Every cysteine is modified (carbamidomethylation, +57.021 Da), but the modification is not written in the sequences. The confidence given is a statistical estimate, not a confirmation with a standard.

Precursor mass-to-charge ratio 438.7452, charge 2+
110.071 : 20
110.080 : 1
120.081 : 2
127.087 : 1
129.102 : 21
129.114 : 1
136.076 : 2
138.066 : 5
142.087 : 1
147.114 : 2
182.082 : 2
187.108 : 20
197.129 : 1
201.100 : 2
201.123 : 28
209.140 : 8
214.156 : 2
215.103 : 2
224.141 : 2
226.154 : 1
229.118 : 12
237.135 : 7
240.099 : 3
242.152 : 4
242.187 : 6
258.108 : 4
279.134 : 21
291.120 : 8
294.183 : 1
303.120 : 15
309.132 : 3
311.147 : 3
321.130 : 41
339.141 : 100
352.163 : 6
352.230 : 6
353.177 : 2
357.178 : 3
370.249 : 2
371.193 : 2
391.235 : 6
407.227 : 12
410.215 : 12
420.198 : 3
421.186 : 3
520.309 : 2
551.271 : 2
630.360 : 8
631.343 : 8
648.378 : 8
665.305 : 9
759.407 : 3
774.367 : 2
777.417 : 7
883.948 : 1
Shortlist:
- VEQLKPY - 0.99
Chemical formula: C41H65N9O12; Theoretical neutral mass: 875.4753 Da; Precursor error: +0.7 ppm; Share of listed intensity explained: 25%; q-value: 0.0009; Organism: Homo sapiens; Termini: one end was not made by the enzyme; Residues whose order the peaks leave open: none
Ion assignments: 136.076 [Y immonium] | 182.082 [y1] | 201.123 [a2] | 229.118 [b2] | 279.134 [y2] | 357.178 [b3] | 370.249 [internal QLK] | 371.193 [internal EQL] | 407.227 [y3] | 520.309 [y4] | 631.343 [y5-NH3] | 648.378 [y5] | 759.407 [y6-H2O] | 777.417 [y6]

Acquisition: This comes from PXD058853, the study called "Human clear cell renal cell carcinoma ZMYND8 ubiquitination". Source species: Homo sapiens. The proteins had been digested by trypsin. Spectrometer: LTQ Orbitrap Elite. The software merged each recognised isotope cluster into one peak at charge 1.